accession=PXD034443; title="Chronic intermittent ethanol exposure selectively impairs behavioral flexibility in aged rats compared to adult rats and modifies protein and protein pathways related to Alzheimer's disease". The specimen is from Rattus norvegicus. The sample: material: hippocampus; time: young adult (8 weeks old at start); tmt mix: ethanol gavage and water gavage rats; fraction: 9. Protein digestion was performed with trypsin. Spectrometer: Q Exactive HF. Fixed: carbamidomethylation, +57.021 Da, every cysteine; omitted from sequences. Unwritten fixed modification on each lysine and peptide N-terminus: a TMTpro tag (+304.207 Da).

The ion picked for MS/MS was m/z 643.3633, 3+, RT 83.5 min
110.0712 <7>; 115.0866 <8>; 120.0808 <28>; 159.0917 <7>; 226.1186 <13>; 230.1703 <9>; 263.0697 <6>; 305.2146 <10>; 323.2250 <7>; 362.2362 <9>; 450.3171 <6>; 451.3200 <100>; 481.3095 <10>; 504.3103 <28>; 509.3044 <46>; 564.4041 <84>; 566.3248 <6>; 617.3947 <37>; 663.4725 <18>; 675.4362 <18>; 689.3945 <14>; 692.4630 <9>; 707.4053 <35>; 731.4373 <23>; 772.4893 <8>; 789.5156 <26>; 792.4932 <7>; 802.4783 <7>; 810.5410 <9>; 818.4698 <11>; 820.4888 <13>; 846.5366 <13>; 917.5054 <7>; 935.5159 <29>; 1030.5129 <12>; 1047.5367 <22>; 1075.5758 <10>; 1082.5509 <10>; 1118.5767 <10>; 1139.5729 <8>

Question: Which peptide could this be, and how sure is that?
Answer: {"GFPTIDM[Oxidation]GPQLK": 0.99}

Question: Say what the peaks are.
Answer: 451.3200 y1; 564.4041 y2; 509.3044 b2; 707.4053 b4; 935.5159 b6; 120.0808 Imm-F; 789.5156 y4; 675.4362 y3-17; 689.3945 b4-18; 820.4888 b5; 846.5366 y5; 226.1186 int PQ; 481.3095 a2; 1075.5758 b8-64; 305.2146 whole tag; 1082.5509 b7; 362.2362 b1; 692.4630 y3; 772.4893 y4-17; 1139.5729 b8; 792.4932 a5; 802.4783 b5-18; 917.5054 b6-18; 263.0697 int DM[Oxidation]

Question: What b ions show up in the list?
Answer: b1, b2, b4, b5, b6, b7 and b8.